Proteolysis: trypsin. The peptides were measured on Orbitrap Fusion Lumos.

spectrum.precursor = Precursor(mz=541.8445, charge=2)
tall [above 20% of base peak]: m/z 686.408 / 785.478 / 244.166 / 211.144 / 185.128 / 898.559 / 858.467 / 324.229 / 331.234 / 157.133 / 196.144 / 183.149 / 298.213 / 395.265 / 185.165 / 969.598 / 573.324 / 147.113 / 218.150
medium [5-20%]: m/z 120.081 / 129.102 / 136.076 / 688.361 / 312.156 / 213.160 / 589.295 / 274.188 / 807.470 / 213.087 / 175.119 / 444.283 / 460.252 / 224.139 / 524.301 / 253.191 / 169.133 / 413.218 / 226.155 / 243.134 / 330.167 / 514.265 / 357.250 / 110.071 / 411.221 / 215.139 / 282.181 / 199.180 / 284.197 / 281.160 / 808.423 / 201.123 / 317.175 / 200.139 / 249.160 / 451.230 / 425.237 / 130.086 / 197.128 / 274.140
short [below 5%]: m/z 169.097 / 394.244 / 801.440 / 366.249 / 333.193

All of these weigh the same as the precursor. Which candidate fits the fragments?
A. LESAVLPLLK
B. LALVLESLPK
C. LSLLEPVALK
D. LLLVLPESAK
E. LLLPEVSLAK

The answer is B. Compare the matched b and y ions: 4 for A, 11 for B, 4 for C, 3 for D and 4 for E.

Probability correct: 99%
Ion assignments: y1 147.113, y2 244.166, y3 357.250, y4 444.283, y5 573.324, y6 686.408, y7 785.478, y8 898.559, y9 969.598, b2 185.128, b3 298.213, y1-H2O 129.102, y1-NH3 130.086, y2-H2O 226.155, a2 157.133, internal-LP-CO 183.149, internal-LV-CO 185.165, internal-SL 201.123, internal-LP 211.144, internal-LV 213.160, internal-LE-CO 215.139, internal-LE 243.134, internal-ALV 284.197, internal-LES-H2O 312.156, internal-LES 330.167